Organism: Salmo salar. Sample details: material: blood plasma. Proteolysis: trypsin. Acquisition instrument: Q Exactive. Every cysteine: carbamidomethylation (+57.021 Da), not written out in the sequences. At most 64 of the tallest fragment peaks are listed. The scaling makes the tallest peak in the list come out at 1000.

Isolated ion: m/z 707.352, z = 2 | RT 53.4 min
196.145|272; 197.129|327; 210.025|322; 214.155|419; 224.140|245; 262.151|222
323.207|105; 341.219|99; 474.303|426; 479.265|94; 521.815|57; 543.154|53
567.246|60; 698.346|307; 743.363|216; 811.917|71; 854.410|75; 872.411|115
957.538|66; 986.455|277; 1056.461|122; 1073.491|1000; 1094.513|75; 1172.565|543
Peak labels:
262.151: y2 +SR
474.303: y4 +LV
743.363: y7 +N[Ammonia-loss]GD
872.411: y8 +E
986.455: y9 +N
1073.491: y10 +S
1172.565: y11 +V
341.219: b3 +QLV
854.410: y8-H2O
1056.461: y10-NH3
224.140: b2-H2O
323.207: b3-H2O
214.155: a2
698.346: parent-H2O++
Peptide call: QLVSNEN[Ammonia-loss]GDLVSR - 70%